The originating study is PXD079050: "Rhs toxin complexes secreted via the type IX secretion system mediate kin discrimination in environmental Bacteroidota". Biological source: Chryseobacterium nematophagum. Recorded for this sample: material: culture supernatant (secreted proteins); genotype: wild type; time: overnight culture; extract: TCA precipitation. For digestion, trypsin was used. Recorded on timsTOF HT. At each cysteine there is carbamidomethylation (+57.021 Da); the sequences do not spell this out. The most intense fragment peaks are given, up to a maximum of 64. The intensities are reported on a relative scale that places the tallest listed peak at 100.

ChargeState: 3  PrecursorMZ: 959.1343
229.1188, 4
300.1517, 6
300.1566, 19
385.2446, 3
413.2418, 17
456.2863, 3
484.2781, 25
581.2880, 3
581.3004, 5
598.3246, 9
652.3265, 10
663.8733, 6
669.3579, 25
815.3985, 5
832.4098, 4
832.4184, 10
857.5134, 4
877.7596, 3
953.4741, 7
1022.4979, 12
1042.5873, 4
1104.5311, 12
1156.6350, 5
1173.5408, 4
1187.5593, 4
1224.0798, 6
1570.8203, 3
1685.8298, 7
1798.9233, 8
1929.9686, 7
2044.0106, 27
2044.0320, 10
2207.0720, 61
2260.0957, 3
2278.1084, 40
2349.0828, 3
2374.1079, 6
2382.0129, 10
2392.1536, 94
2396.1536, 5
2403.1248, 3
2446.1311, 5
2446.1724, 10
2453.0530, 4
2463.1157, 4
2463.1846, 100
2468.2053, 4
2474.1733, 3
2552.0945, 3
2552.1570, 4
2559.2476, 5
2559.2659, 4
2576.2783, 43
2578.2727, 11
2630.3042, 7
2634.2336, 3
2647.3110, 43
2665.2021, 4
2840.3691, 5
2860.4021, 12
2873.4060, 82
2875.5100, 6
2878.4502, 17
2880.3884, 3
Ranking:
#1 DLALANAYNMIDEDGINGGAPAKLEATK	good
Share of listed intensity explained: 71% | Bond coverage: 15 of 27 | From protein: Streptolysin O (D1632_04105, A0A3M7LGB3) | Position in protein: 490-517 | Taxon: Chryseobacterium nematophagum | Precursor neutral mass: 2874.381 Da | Order not shown by the fragments: D1-L2, E13-D14, G15-I16, G18-A20, P21-K28
Annotation: 857.5134: y8, 1042.5873: y11, 1156.6350: y12, 663.8733: y14++, 1570.8203: y16, 1685.8298: y17, 1798.9233: y18, 1929.9686: y19, 2044.0106: y20, 1022.4979: y20++, 2207.0720: y21, 2278.1084: y22, 2392.1536: y23, 2463.1846: y24, 2576.2783: y25, 2647.3110: y26, 229.1188: b2, 300.1566: b3, 413.2418: b4, 484.2781: b5, 598.3246: b6, 669.3579: b7, 832.4184: b8, 2260.0957: y22-H2O, 2446.1724: y24-NH3, 2559.2476: y25-NH3, 2630.3042: y26-NH3, 581.2880: b6-NH3, 652.3265: b7-NH3, 815.3985: b8-NH3, 385.2446: a4, 456.2863: a5, 953.4741: precursor-NH3+++